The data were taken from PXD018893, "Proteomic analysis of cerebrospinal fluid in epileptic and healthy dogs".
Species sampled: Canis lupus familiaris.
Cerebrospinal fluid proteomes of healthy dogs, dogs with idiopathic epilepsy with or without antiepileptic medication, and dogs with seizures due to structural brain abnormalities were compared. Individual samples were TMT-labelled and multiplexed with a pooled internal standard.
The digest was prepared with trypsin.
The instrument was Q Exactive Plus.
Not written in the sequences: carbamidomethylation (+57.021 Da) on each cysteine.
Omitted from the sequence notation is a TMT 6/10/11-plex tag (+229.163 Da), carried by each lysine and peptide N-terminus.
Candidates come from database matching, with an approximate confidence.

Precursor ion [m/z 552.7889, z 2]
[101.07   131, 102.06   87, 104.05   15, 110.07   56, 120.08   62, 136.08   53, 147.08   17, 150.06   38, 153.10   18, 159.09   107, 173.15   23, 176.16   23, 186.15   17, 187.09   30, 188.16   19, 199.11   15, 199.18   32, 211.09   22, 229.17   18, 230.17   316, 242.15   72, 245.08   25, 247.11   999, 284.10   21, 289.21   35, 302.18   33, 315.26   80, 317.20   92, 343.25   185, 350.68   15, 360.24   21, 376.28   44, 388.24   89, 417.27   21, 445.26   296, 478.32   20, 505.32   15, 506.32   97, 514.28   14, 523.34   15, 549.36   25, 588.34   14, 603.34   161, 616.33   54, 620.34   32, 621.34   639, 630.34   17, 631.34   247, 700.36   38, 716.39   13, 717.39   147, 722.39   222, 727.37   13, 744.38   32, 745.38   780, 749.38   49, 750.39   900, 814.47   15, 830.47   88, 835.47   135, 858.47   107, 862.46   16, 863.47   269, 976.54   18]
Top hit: SAGWNIPM
Estimated confidence: confident, 99%
Monoisotopic mass: 1103.5637 Da
Cleavages seen: 7 of 7
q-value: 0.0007
Observed mass: 1103.563 Da
Termini: one end was not made by the enzyme
Residues whose order the peaks leave open: none
Fragment annotation: 104.05 imm(M); 150.06 y1; 159.09 imm(W); 230.17 cleaved tag; 247.11 y2; 289.21 a1; 317.20 b1; 360.24 a2; 388.24 b2; 417.27 a3; 445.26 b3; 603.34 a4; 631.34 b4; 717.39 a5; 727.37 b5-18; 745.38 b5; 830.47 a6; 858.47 b6